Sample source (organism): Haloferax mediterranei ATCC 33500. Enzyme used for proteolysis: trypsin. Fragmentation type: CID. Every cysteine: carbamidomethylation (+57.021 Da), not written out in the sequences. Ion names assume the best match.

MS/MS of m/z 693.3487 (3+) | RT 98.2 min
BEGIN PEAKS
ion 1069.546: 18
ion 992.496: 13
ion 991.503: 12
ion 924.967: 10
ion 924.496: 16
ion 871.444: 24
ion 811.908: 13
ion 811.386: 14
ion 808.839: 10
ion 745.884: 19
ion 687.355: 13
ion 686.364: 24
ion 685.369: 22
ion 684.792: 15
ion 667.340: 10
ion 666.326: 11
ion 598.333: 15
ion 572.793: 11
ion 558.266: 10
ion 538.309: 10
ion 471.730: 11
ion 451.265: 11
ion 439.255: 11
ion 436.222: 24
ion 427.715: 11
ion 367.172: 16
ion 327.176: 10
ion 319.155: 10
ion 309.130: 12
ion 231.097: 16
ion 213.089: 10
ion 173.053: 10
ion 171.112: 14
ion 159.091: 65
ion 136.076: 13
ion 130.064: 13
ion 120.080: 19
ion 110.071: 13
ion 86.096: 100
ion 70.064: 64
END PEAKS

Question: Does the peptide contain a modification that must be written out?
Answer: None to report.

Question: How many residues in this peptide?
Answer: 17 residues in total.

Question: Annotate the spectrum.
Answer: 451.265 = y3+ +LYR, 598.333 = y4+ +F, 685.369 = y5+ +S, 871.444 = y6+ +W, 436.222 = y6++, 1069.546 = y8+ +PT, 745.884 = y12++, 811.386 = y13++ +M, 924.496 = y15++ +LL, 231.097 = b2+ +ET, 427.715 = y6-NH3++, 213.089 = b2-H2O+, 439.255 = b4-H2O+, 991.503 = b9-H2O+, 992.496 = b9-NH3+, 687.355 = precursor-H2O+++, 309.130 = int(HGN), 70.064 = imm P, 86.096 = imm L/I, 110.071 = imm H, 120.080 = imm F, 136.076 = imm Y, 159.091 = imm W

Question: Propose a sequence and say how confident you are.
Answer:
1. ETLLMLHGNPTWSFLYR, strong, 90%